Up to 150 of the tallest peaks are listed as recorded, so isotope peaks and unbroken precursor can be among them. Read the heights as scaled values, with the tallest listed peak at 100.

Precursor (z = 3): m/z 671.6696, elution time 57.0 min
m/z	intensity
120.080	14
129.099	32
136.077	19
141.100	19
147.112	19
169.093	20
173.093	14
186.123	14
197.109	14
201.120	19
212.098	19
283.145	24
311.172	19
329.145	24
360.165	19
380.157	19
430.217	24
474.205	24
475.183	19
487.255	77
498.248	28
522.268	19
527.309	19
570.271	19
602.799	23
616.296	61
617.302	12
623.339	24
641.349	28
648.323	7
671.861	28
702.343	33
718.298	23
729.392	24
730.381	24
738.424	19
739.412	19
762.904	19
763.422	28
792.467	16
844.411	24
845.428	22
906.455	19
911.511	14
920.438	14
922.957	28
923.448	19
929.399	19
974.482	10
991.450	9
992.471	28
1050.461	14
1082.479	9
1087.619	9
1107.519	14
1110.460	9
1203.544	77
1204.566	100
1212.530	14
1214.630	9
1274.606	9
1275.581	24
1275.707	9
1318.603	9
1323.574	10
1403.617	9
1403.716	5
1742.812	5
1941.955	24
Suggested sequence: APDVDIKAPDFDIEGPEGK
Conf.: 0.85
Competing matches: APNVDIKAPDFDIEGPEGK at M+1 (prob. 0.15)
Different peptides fit this precursor.
Modified residues: none
Calculated mass: 2011.9739 Da
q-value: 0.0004
Ion assignments (first sequence):
y5+: 487.255
y11+: 1203.544
y6+: 616.296
y17++: 922.957
y18+: 1941.955
y8+: 844.411
y7+: 729.392
a2+: 141.100
internal-PDFD: 475.183
y1+: 147.112
b7+: 739.412
Imm-F: 120.080
y6+ isotope: 617.302
y12+: 1274.606

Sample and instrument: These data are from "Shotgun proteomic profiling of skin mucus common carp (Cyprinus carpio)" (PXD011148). The sample is from Cyprinus carpio. Experimental condition: material: skin mucus; treatment: Ichthyophthirius multifiliis exposure by cohabitation; time: 9 days post-exposure; group: exposed 9 days. The digestion used trypsin. Measured on TripleTOF 5600.